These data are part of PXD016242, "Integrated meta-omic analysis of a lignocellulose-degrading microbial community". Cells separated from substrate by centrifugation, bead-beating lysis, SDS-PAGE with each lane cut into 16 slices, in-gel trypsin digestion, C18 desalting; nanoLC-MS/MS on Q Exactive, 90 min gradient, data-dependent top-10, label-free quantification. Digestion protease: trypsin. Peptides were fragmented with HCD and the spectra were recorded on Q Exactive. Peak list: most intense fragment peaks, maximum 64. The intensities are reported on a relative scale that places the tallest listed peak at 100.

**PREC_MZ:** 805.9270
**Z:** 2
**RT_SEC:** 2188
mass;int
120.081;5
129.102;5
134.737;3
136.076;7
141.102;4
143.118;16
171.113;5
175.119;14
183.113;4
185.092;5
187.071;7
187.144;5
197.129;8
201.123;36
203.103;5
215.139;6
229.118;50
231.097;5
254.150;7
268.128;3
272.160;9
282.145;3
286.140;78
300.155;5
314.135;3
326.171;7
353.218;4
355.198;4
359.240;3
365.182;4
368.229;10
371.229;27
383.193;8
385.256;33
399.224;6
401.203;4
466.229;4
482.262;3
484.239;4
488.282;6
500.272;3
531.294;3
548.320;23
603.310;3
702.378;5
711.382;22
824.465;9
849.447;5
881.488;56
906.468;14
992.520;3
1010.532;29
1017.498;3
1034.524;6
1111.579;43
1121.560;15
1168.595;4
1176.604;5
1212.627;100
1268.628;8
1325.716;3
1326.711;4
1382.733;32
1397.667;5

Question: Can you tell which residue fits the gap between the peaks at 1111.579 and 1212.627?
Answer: The two peaks differ by 101.048; this matches threonine (T), residue mass 101.048.

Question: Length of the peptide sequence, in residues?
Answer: 14 amino acid residues.

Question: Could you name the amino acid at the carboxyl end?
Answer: R, arginine.

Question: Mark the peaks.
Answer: 175.119 y1 | 385.256 y3 | 548.320 y4 | 711.382 y5 | 824.465 y6 | 881.488 y7 | 1010.532 y8 | 1111.579 y9 | 1212.627 y10 | 1325.716 y11 | 1382.733 y12 | 229.118 b2 | 286.140 b3 | 399.224 b4 | 500.272 b5 | 368.229 y3-17 | 531.294 y4-17 | 992.520 y8-18 | 268.128 b3-18 | 482.262 b5-18 | 201.123 a2 | 371.229 a4 | 143.118 internal GI-28 | 171.113 internal GI | 185.092 internal TT-18 | 187.071 internal EG | 187.144 internal IT-28 | 197.129 internal IT-18 | 203.103 internal TT | 215.139 internal IT | 231.097 internal TE | 254.150 internal GIT-18 | 272.160 internal GIT | 282.145 internal EGI-18 | 300.155 internal EGI | 401.203 internal EGIT | 136.076 imm. Y | 1326.711 y11 isotope

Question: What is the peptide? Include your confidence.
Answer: VEGITTEGLYYPLR
Confidence: almost certain, 99%

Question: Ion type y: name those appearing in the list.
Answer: y1, y3, y4, y5, y6, y7, y8, y9, y10, y11 and y12.

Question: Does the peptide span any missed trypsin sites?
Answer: It has none.